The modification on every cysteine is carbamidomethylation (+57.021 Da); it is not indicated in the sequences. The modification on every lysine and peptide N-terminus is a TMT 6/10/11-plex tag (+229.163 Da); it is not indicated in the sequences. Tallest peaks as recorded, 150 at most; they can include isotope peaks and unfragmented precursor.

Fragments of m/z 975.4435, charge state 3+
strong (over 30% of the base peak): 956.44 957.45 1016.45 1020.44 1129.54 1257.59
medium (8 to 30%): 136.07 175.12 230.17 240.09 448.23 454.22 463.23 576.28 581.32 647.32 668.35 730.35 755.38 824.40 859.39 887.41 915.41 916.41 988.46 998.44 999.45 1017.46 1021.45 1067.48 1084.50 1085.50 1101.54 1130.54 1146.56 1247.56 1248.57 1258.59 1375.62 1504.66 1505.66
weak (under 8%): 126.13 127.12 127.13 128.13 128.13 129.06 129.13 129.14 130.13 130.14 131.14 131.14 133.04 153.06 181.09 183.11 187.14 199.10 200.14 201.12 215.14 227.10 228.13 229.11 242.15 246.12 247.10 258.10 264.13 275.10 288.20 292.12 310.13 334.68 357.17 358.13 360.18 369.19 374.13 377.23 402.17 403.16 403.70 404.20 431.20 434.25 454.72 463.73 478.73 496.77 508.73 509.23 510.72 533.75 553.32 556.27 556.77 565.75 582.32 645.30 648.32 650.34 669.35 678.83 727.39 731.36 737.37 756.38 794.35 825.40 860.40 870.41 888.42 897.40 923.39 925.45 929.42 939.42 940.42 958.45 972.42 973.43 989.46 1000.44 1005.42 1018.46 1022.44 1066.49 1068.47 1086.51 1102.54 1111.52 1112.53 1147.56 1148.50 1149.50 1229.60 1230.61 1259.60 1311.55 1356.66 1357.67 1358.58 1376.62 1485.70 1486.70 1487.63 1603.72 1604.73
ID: FGFSSCTLQVEQYQPEM(+15.99)AQCLR [99%]
Theoretical neutral mass: 2923.3506 Da
Intensity explained: 83%
From protein: Probable proton-coupled zinc antiporter SLC30A3 (Slc30a3, P97441)
Protein's organism: Mus musculus
Order not shown by the fragments: none
Assigned peaks:
126.13,reporter
127.12,reporter
127.13,reporter
128.13,reporter
128.13,reporter
129.13,reporter
129.14,reporter
130.13,reporter
130.14,reporter
131.14,reporter
131.14,reporter
133.04,C(cam) immonium
136.07,Y immonium
175.12,y1
187.14,internal-TL-CO
199.10,internal-PE-CO
200.14,internal-QV-CO
201.12,internal-VE-CO
215.14,internal-TL
227.10,internal-PE
228.13,internal-QV
229.11,internal-VE
230.17,whole tag
240.09,internal-EQ-H2O
242.15,internal-LQ
258.10,internal-EQ
264.13,internal-QY-CO
288.20,y2
292.12,internal-QY
357.17,internal-QVE
374.13,internal-PEM(+15.99)
377.23,b1
402.17,internal-QCL
431.20,y3-NH3
434.25,b2
448.23,y3
478.73,y8-CH4SO++
510.72,y8++
553.32,a3
565.75,y9-H2O++
576.28,y4
581.32,b3
582.32,b3 isotope
647.32,y5
648.32,y5 isotope
650.34,b4-H2O
668.35,b4
669.35,b4 isotope
727.39,a5
730.35,y6-CH4SO
731.36,y6-CH4SO isotope
737.37,b5-H2O
755.38,b5
756.38,b5 isotope
794.35,y6
859.39,y7-CH4SO
860.40,y7-CH4SO isotope
887.41,a6
888.42,a6 isotope
897.40,b6-H2O
915.41,b6
916.41,b6 isotope
923.39,y7
956.44,y8-CH4SO
957.45,y8-CH4SO isotope
958.45,y8-CH4SO 2nd isotope
988.46,a7
989.46,a7 isotope
998.44,b7-H2O
999.45,b7-H2O isotope
1000.44,b7-H2O 2nd isotope
1016.45,b7
1017.46,b7 isotope
1018.46,b7 2nd isotope
1020.44,y8
1021.45,y8 isotope
1022.44,y8 2nd isotope
1084.50,y9-CH4SO
1085.50,y9-CH4SO isotope
1086.51,y9-CH4SO 2nd isotope
1101.54,a8
1102.54,a8 isotope
1111.52,b8-H2O
1112.53,b8-H2O isotope
1129.54,b8
1130.54,b8 isotope
1148.50,y9
1149.50,y9 isotope
1229.60,a9
1230.61,a9 isotope
1247.56,y10-CH4SO
1248.57,y10-CH4SO isotope
1257.59,b9
1258.59,b9 isotope
1259.60,b9 2nd isotope
1311.55,y10
1356.66,b10
1357.67,b10 isotope
1375.62,y11-CH4SO
1376.62,y11-CH4SO isotope
1485.70,b11
1486.70,b11 isotope
1504.66,y12-CH4SO
1505.66,y12-CH4SO isotope
1603.72,y13-CH4SO
1604.73,y13-CH4SO isotope

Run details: Source organism: Mus musculus. Sample conditions: run type: fraction series; material: striatum; mixed conditions: vehicle + L-dopa and sitagliptin + L-dopa; fraction: fraction 05. Peptides were generated by digestion with trypsin. Measured on Orbitrap Exploris 240 (HCD).